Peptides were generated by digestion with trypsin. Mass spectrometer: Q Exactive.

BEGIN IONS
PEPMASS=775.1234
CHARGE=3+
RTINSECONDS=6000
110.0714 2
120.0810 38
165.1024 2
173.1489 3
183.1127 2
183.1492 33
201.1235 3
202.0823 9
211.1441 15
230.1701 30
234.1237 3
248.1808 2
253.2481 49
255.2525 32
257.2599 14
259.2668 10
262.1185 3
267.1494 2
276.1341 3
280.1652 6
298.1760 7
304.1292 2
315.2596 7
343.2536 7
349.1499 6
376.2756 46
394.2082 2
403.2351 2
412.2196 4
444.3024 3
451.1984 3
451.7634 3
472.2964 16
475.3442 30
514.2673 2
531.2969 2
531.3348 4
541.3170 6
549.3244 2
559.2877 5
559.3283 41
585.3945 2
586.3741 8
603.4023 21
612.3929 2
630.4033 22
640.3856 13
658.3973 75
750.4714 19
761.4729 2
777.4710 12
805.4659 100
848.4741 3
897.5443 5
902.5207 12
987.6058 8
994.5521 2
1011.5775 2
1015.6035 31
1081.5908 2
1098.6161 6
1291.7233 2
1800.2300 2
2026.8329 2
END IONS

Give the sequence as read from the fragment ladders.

Precursor: m/z 775.1234; charge: 3+; neutral mass: 2322.348 Da.

y fragments, read from the C-terminus, starting with one water and one proton (19.018):
y1 376.2756: +357.2578 = K(+229.16)
y2 475.3442: +99.0686 = V
y3 603.4023: +128.0581 = Q
y4 750.4714: +147.0691 = F
y5 897.5443: +147.0729 = F
y6 1011.5775: +114.0332 = N
y7 1098.6161: +87.0386 = S
From the last y ion to the intact peptide (MH+): 1224.74 = an unread stretch

b-ion ladder, read starting at the N-terminus, from a single proton (1.007):
b1 343.2536: +342.2463 = L/I with the terminal +229.16
b2 472.2964: +129.0428 = E
b3 559.3283: +87.0319 = S
b4 658.3973: +99.0690 = V
b5 805.4659: +147.0686 = F
b6 902.5207: +97.0548 = P
b7 1015.6035: +113.0828 = L/I

Joining the ladders at b 1015.6035 and y 1098.6161: 210.14 = tentatively L/I + P, order unknown

Putting the steps together: [TMT6plex]-LESVFPL<gap 210.14>SNFFQVK[TMT6plex]. This is not a full sequence. Any L could be I.

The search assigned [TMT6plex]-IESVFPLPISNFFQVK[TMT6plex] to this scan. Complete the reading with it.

210.14 Da is PI, whose residues add up to 210.137.
Whole peptide: calculated 2322.339 Da, measured 2322.348.

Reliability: 99%
Peak assignments:
- 805.4659: b_5+
- 658.3973: b_4+
- 376.2756: y_1+
- 559.3283: b_3+
- 120.0810: imm F
- 183.1492: internal PL-CO
- 1015.6035: b_7+
- 230.1701: intact tag
- 475.3442: y_2+
- 630.4033: a_4+
- 603.4023: y_3+
- 750.4714: y_4+
- 472.2964: b_2+
- 211.1441: internal PL
- 640.3856: b_4-H2O+
- 902.5207: b_6+
- 777.4710: a_5+
- 202.0823: internal SN
- 987.6058: a_7+
- 586.3741: y_3-NH3+
- 298.1760: internal PIS
- 343.2536: b_1+
- 315.2596: a_1+
- 1098.6161: y_7+
- 541.3170: b_3-H2O+
- 280.1652: internal PIS-H2O
- 349.1499: internal SNF
- 559.2877: internal PISNF
- 897.5443: y_5+
- 412.2196: internal PISN
- 531.3348: a_3+
- 444.3024: a_2+
- 234.1237: internal NF-CO
- 276.1341: internal FQ
- 262.1185: internal NF
- 201.1235: internal IS
- 1081.5908: y_7-NH3+
- 994.5521: y_6-NH3+
- 1291.7233: y_9-NH3+
- 1011.5775: y_6+
- 585.3945: y_3-H2O+
- 183.1127: internal IS-H2O